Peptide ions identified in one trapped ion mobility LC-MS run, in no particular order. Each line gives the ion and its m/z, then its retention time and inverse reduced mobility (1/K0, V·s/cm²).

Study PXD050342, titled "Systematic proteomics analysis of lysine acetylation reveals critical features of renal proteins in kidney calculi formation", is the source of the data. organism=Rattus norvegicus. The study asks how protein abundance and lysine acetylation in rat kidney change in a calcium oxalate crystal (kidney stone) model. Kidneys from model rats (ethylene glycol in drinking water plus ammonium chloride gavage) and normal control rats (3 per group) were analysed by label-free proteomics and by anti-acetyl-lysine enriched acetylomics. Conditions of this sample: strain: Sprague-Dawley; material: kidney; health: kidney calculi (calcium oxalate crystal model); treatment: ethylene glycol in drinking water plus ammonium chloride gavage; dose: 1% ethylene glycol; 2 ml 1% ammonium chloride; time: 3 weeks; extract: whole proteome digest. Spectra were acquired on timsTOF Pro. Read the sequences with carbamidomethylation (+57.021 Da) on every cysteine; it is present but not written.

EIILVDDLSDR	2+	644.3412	60.2	0.965
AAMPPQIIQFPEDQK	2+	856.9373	63.1	1.110
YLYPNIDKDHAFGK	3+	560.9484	36.8	0.866
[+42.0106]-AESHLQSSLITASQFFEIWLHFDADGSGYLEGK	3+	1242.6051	89.3	1.207
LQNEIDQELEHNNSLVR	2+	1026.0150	44.1	1.259
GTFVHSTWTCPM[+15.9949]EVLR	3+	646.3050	49.9	0.881
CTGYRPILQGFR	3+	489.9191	41.6	0.864
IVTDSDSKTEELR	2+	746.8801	12.6	1.081
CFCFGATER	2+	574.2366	33.5	0.911
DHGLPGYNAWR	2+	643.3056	37.3	0.961
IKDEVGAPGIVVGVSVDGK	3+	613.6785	50.1	0.974
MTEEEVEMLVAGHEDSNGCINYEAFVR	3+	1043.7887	76.9	1.098
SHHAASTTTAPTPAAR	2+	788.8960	7.5	1.048
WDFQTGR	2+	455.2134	31.8	0.804
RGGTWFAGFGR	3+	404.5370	46.8	0.767
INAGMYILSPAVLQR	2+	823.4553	77.1	1.104